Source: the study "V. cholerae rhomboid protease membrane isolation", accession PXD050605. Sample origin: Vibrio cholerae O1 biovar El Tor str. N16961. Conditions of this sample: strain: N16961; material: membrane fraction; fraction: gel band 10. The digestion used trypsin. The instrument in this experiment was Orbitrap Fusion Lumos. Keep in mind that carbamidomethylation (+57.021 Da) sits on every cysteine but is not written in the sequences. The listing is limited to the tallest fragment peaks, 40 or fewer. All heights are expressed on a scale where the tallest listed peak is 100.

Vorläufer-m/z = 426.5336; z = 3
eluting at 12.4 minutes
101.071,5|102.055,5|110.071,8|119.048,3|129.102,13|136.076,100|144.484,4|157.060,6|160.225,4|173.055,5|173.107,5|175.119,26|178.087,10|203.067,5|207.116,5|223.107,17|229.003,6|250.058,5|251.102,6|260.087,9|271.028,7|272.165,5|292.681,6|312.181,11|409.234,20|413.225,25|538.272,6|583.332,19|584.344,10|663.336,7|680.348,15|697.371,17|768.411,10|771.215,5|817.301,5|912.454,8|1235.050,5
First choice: YSDGSANGLTHR [very high, 99%]
Elemental formula: C52H80N18O20
Calculated monoisotopic mass: 1276.5796 Da
Precursor error: -0.5 ppm
Explained intensity: 67%
Bond coverage: 8 of 11
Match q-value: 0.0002
Protein: Ribonucleoside-diphosphate reductase (VC_1256, Q9KSK0)
Protein positions: 531-542
Observed mass: 1276.579 Da
Assigned peaks:
| m/z | ion |
|---|---|
| 175.119 | y1 |
| 312.181 | y2 |
| 413.225 | y3 |
| 207.116 | y3(2+) |
| 583.332 | y5 |
| 697.371 | y6 |
| 768.411 | y7 |
| 912.454 | y9 |
| 251.102 | b2 |
| 680.348 | y6-17 |
| 223.107 | a2 |
| 173.055 | internal DG |
| 203.067 | internal SD |
| 260.087 | internal SDG |
| 110.071 | imm. H |
| 136.076 | imm. Y |